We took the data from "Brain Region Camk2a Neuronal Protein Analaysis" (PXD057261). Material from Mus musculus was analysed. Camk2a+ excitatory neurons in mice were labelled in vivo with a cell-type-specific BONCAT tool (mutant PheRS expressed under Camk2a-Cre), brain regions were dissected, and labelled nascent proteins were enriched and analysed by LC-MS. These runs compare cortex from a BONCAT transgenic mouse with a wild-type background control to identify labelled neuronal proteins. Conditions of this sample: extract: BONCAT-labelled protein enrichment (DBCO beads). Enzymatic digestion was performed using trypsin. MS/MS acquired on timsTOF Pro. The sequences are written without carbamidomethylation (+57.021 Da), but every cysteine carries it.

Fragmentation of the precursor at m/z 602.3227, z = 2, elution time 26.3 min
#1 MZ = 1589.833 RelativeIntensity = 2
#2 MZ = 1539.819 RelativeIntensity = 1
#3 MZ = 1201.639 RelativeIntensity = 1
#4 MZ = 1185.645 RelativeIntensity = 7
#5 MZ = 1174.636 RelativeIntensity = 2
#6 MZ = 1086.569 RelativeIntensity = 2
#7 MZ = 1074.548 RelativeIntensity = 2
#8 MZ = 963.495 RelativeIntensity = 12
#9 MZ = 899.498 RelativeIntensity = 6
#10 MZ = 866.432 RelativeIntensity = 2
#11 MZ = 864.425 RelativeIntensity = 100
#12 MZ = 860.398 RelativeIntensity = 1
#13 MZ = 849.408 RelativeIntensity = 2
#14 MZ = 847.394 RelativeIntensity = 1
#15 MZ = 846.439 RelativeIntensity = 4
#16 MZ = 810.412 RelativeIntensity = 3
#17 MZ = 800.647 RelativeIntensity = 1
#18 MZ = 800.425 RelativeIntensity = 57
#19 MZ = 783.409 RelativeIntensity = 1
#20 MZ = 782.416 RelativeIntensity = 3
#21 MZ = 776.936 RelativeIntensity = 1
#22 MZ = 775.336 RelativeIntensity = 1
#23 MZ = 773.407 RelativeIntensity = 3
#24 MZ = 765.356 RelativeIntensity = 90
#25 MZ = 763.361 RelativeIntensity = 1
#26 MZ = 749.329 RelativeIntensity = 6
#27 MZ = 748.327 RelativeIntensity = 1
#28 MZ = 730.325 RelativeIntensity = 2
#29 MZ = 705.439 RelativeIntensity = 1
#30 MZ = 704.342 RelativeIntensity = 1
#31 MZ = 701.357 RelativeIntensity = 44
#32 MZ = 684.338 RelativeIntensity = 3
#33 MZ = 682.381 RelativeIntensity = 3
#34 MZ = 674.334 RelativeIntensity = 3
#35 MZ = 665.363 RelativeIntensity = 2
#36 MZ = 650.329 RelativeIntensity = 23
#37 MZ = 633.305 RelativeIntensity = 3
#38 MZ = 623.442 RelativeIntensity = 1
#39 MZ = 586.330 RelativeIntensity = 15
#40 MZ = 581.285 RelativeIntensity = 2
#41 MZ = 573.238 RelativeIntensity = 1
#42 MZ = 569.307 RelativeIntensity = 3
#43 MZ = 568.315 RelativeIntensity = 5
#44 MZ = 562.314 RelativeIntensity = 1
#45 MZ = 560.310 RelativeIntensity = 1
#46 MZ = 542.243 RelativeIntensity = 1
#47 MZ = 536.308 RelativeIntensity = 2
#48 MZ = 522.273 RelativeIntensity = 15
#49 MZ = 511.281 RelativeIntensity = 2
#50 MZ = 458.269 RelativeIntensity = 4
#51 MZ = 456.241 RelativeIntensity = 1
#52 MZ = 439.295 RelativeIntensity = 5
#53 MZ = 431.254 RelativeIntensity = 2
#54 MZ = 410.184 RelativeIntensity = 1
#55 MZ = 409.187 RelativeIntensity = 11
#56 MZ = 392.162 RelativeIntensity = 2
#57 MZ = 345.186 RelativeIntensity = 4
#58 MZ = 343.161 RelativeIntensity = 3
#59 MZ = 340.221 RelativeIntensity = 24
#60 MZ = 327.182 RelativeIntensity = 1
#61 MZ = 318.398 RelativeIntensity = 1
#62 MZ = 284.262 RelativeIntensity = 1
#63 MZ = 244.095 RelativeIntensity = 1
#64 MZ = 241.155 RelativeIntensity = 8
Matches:
1) (fo)-VLVVDQLSM(ox)R - 0.85
2) none of these - 0.15
Calculated mass: 1202.6329 Da; Error: -1.7 ppm; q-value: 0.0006; Precursor neutral mass: 1202.631 Da
Labelled peaks: y7 at 864.425, y6 at 765.356, y7-CH4SO at 800.425, y6-CH4SO at 701.357, b3 at 340.221, y5 at 650.329, y4 at 522.273, y5-CH4SO at 586.330, y8 at 963.495, y3 at 409.187, b2 at 241.155, y8-CH4SO at 899.498, b4 at 439.295, y3-CH4SO at 345.186, b6 at 682.381, y5-NH3 at 633.305, int. VDQ at 343.161, y3-NH3 at 392.162, b5-H2O at 536.308, y6-NH3 at 748.327, int. DQ at 244.095, y7-NH3 at 847.394